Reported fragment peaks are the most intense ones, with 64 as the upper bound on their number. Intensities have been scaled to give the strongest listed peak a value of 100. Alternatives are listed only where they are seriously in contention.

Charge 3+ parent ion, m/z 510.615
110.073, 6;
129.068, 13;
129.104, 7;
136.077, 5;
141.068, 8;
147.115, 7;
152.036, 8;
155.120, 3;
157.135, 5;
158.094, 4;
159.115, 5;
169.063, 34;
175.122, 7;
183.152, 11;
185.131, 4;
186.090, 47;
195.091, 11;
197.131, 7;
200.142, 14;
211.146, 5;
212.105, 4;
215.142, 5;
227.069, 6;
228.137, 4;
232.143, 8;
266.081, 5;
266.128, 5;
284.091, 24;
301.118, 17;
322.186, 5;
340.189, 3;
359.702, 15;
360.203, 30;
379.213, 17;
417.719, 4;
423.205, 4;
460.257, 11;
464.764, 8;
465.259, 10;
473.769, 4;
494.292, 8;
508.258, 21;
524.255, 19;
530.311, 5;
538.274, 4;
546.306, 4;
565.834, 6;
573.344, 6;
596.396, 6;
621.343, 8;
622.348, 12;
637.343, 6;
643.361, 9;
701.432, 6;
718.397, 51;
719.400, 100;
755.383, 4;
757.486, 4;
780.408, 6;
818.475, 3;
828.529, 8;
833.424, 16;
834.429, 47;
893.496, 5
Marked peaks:
- imm. H, 110.073
- y1-NH3, 158.094
- y1, 175.122
- a2, 200.142
- y3 2+, 212.105
- b2, 228.137
- y3, 423.205
- y4-CH4SO, 460.257
- y4, 524.255
- y5-CH4SO, 573.344
- y5, 637.343
- b8, 780.408
- b9, 893.496
Peptide: NLVSHGTALITTM(+15.99)R (very likely)
Calculated monoisotopic mass: 1528.8032 Da
Share of listed intensity explained: 13%
Bond coverage: 6 of 13
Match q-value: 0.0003

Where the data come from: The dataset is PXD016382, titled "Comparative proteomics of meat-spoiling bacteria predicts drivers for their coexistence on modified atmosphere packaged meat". Recorded for this sample: material: bacterial cells; medium: meat simulation medium; time: exponential growth phase. The peptides come from proteins digested with trypsin. Data were collected with HCD fragmentation on Q Exactive HF-X.